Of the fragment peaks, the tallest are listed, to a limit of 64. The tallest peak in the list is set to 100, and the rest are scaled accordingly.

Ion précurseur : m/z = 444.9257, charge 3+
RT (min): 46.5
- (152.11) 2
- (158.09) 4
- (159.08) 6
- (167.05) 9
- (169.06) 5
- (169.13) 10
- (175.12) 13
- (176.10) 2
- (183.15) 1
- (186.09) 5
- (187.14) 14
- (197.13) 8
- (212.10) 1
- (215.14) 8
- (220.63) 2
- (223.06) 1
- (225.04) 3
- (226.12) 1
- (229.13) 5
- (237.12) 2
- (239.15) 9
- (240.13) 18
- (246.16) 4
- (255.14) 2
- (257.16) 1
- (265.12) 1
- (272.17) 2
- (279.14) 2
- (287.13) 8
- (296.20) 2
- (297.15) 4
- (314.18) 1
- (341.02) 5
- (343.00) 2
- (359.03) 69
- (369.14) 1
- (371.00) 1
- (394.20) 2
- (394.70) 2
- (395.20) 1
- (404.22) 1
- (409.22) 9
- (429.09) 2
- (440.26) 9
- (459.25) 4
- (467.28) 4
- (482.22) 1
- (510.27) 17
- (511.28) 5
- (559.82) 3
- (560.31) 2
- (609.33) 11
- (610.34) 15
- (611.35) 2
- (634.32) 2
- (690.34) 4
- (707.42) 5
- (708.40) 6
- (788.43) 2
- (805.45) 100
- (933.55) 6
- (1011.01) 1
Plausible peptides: {"ITGQKPVVTYAR": "high"}
PTMs: none
Elemental formula: C60H101N17O17
Calculated monoisotopic mass: 1331.7561 Da
Error: -0.6 ppm
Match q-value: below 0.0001
From protein: Large ribosomal subunit protein uL5 (rplE, Q9HWE7)
Position in protein: 60-71
Protein's organism: Pseudomonas aeruginosa
Neutral mass: 1331.755 Da
Residues whose order the peaks leave open: G3-Q4
Fragment assignments:
ion	m/z
y7+	805.45
y4+	510.27
y11++	610.34
a2+	187.14
y1+	175.12
y5+	609.33
y3+	409.22
int(TGQ)	287.13
b2-H2O+	197.13
b2+	215.14
y8+	933.55
y6+	708.40
int(TG)	159.08
int(GQ)	186.09
y2-NH3+	229.13
y2+	246.16
y1-NH3+	158.09
y8++	467.28
y10++	559.82
int(PVV)	296.20
y7-NH3+	788.43
int(TY-CO)	237.12
int(GQK)	314.18
int(QK)	257.16
int(TY)	265.12

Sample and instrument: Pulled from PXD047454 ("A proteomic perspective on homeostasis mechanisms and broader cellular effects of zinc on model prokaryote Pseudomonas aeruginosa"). Organism of origin: Pseudomonas aeruginosa PAO1. Sample details: material: cells; medium: M9 minimal medium; time: 16 h (mid-log phase). enzyme=trypsin. For these measurements the instrument was Q Exactive.